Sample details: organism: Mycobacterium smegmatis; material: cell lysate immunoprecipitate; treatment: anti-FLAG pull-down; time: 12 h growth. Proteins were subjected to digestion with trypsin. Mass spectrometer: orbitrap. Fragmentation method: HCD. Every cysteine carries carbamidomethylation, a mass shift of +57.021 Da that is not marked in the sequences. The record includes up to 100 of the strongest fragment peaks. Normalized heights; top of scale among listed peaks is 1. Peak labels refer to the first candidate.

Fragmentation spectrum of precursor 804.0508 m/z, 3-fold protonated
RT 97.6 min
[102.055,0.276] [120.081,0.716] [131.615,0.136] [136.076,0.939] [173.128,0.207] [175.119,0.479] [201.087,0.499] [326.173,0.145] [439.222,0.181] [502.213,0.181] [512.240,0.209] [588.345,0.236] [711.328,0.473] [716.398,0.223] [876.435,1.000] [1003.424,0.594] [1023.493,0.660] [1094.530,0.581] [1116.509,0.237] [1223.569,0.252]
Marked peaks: y1 +R = 175.119, y5 = 588.345, y6 +Q = 716.398, y7 +C = 876.435, y8 +F = 1023.493, y9 +A = 1094.530, y10 +E = 1223.569, b3 +PVE = 326.173, b5 +GE = 512.240, b7 +QA = 711.328, b9 +YE = 1003.424, b10 +L = 1116.509, int. AE = 201.087, E immonium = 102.055, F immonium = 120.081, Y immonium = 136.076
Putative peptide: PVEGEQAYELAEAFCQQATLR (very strong, 99%)
Modified residues: only the fixed ones; Theoretical neutral mass: 2409.1271 Da; Mass error: +1.4 ppm; Bond coverage: 12 of 20; Neutral mass: 2409.131 Da; Residues whose order the peaks leave open: P1-E3, G4-E5, Q6-A7, Y8-E9, Q17-L20